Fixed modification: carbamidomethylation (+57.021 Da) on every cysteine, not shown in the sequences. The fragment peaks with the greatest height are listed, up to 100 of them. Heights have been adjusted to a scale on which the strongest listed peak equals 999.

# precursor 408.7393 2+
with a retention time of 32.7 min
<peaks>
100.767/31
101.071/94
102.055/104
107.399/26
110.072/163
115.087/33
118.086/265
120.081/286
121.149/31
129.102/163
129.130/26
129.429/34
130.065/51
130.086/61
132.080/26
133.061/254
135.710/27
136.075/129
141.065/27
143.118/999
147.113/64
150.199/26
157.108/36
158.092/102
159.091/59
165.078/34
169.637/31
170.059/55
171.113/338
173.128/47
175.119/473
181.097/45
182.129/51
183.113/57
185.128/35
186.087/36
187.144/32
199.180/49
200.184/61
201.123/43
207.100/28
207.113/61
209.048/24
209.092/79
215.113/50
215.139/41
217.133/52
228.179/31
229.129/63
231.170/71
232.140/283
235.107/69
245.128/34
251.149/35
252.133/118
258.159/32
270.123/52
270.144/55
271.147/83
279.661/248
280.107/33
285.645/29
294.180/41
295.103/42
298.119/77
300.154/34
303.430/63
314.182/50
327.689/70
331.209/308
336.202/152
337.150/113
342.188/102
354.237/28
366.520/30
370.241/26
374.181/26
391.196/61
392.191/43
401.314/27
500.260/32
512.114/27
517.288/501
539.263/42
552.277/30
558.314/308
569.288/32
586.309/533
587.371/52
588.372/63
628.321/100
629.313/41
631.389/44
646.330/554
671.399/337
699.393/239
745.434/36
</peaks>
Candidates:
* QGRMLLV: 75%
What each peak is: b5 = 586.309, a6 = 671.399, a5 = 558.314, y1 = 118.086, b6 = 699.393, y6-NH3²⁺ = 336.202, b3 = 342.188, a2 = 158.092, a1 = 101.071, y2 = 231.170, y5 = 631.389, b2 = 186.087, b5-NH3 = 569.288

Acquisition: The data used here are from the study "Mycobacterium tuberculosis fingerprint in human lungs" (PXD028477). Species listed for the study: Homo sapiens and Mycobacterium tuberculosis H37Rv. Sample details: material: exhaled breath condensate; extract: total protein, trypsin digest. Proteolytic enzyme: trypsin. The data come from Q Exactive HF-X.